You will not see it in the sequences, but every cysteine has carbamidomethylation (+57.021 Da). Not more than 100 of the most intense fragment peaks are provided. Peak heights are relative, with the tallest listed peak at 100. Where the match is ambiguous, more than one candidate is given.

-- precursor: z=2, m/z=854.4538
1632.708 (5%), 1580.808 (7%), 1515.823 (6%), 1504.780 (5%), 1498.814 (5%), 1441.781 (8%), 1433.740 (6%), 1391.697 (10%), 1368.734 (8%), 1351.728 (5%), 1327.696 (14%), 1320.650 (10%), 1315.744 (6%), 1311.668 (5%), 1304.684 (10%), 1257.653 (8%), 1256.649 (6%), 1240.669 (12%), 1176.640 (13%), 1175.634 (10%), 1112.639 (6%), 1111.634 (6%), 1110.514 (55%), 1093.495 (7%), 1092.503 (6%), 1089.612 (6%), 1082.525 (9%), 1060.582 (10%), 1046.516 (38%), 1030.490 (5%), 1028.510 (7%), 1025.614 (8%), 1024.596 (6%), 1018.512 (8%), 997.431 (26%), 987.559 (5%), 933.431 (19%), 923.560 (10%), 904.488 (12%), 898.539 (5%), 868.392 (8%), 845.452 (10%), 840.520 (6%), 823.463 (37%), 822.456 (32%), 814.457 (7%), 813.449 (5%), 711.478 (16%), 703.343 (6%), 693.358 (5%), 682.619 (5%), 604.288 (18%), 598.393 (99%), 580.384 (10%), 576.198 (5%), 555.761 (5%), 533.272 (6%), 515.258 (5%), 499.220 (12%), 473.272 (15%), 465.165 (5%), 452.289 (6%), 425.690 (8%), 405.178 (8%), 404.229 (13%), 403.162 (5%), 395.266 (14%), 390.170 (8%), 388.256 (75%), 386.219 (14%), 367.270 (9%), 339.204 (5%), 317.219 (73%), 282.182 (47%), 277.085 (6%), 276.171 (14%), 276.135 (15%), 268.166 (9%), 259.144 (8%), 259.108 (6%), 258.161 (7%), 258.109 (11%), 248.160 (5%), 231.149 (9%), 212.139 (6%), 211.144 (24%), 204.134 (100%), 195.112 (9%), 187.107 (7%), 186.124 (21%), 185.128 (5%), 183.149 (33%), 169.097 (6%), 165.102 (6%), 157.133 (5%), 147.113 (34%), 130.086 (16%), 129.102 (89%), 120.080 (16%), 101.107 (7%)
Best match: KFQESTM(ox)ELPIALGK (0.99)
PTMs: oxidation on M7
Monoisotopic mass: 1706.8913 Da
Precursor error: +1.0 ppm
Matched intensity: 80%
Bonds covered: 12 of 14
Measured neutral mass: 1706.893 Da
Order not shown by the fragments: K1-F2, S5-T6
Matched peaks:
- a1, 101.107
- F immonium, 120.080
- y1-H2O, 129.102
- y1-NH3, 130.086
- y1, 147.113
- internal IA-CO, 157.133
- internal LP-CO, 183.149
- internal IA, 185.128
- y2-H2O, 186.124
- y2-NH3, 187.107
- y2, 204.134
- internal LP, 211.144
- internal QE, 258.109
- b2-H2O, 258.161
- b2-NH3, 259.144
- internal FQ, 276.135
- b2, 276.171
- internal M(ox)E, 277.085
- internal PIA, 282.182
- y3, 317.219
- b3-H2O, 386.219
- y4, 388.256
- internal M(ox)EL, 390.170
- internal LPIA, 395.266
- b3, 404.229
- internal FQE, 405.178
- b7-H2O++, 425.690
- internal PIALG, 452.289
- internal ESTM(ox), 465.165
- b8++, 499.220
- b4-H2O, 515.258
- b4, 533.272
- b9++, 555.761
- y6, 598.393
- b10++, 604.288
- b6-H2O, 703.343
- y7, 711.478
- precursor-CH4SO++, 822.456
- y8, 840.520
- precursor-H2O++, 845.452
- b7, 868.392
- y9-CH4SO, 923.560
- b8-CH4SO, 933.431
- y9, 987.559
- b8, 997.431
- b9-CH4SO, 1046.516
- a9, 1082.525
- b9-H2O, 1092.503
- b9-NH3, 1093.495
- b9, 1110.514
- y11-CH4SO, 1111.634
- y11-CH4SO isotope, 1112.639
- y11, 1175.634
- y11 isotope, 1176.640
- b11-CH4SO, 1256.649
- b11-CH4SO isotope, 1257.653
- y12, 1304.684
- b11, 1320.650
- b12-CH4SO, 1327.696
- y13-CH4SO, 1368.734
- b12, 1391.697
- b13, 1504.780

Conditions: Sample source (organism): Prevotella intermedia ATCC 25611 = DSM 20706. Sample conditions: strain: ATCC 25611; medium: brain-heart infusion and tryptic soy broth with hemin, vitamin K and cysteine; time: 24 h growth. The proteins were cleaved with trypsin. Acquired on Orbitrap Fusion Lumos.